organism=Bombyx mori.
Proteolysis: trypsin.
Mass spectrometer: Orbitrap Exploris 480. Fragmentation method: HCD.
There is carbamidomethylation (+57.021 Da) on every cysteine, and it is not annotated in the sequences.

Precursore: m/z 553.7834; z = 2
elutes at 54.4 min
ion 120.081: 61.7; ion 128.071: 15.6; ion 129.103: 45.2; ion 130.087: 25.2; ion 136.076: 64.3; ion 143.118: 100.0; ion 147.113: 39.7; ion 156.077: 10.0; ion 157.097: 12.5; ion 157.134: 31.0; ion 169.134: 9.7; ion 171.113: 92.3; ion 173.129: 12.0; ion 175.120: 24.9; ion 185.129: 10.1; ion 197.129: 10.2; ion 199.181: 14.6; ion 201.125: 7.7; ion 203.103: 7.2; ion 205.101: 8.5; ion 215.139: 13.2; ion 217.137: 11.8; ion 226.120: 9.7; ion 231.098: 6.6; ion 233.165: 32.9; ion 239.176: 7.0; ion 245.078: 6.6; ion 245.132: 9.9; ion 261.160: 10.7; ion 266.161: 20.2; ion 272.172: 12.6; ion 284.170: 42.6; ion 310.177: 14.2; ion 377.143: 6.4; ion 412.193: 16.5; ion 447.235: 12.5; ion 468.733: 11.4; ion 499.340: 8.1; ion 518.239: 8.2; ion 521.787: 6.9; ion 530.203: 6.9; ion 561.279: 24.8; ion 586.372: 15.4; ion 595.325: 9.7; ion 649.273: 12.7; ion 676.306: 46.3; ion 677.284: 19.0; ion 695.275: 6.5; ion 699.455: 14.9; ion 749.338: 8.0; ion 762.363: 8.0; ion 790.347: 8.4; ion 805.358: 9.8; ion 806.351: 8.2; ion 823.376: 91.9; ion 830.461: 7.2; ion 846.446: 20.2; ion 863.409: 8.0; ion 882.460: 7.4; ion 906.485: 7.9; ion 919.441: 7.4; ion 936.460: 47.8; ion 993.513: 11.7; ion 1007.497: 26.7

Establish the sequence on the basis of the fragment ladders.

Precursor m/z 553.7834, charge 2+, neutral mass 1105.552 Da.

y series, read from the C-terminus, starting from water plus a proton (19.018):
y1 147.113: +128.095 = K
y2 284.170: +137.057 = H
y3 447.235: +163.065 = Y
y4 561.279: +114.044 = N
y5 676.306: +115.027 = D
y6 823.376: +147.070 = F
y7 936.460: +113.084 = L/I
y8 1007.497: +71.037 = A
Delta (MH+ - last y): 99.06 = V

VALFDNYHK matches; calculated mass 1105.556 Da. Telling L from I takes more than these masses.

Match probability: 99%
Matched peaks: 143.118 (a2), 171.113 (b2), 823.376 (y6), 136.076 (Imm-Y), 120.081 (Imm-F), 936.460 (y7), 676.306 (y5), 129.103 (y1-H2O), 284.170 (y2), 147.113 (y1), 233.165 (int. LF-CO), 157.134 (int. AL-CO), 1007.497 (y8), 130.087 (y1-NH3), 561.279 (y4), 266.161 (y2-H2O), 412.193 (y6(2+)), 447.235 (y3), 468.733 (y7(2+)), 261.160 (int. LF), 185.129 (int. AL), 805.358 (y6-H2O), 806.351 (y6-NH3), 919.441 (y7-NH3), 530.203 (int. DNYH)